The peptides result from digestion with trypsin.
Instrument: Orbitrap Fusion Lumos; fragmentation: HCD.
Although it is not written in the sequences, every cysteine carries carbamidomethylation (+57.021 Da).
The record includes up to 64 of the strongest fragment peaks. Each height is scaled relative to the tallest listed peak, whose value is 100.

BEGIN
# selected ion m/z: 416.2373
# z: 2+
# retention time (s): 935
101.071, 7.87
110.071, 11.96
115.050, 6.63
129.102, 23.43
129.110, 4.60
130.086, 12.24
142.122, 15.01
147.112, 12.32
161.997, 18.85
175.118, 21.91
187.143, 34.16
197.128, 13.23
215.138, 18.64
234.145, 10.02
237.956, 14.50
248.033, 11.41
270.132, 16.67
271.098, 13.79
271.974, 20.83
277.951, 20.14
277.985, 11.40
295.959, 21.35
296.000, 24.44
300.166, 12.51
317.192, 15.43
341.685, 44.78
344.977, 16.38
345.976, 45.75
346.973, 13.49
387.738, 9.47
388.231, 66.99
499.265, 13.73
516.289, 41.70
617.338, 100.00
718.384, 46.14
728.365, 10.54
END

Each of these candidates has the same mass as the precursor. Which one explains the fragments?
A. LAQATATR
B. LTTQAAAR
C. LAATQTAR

Option B. Matches (b and y ions) = 2 for A, 7 for B and 2 for C.

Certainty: 99%
What each peak is: 101.071: Imm-Q, 175.118: y1, 187.143: a2, 197.128: b2-H2O, 215.138: b2, 300.166: y3-NH3, 317.192: y3, 388.231: y4, 499.265: y5-NH3, 516.289: y5, 617.338: y6, 718.384: y7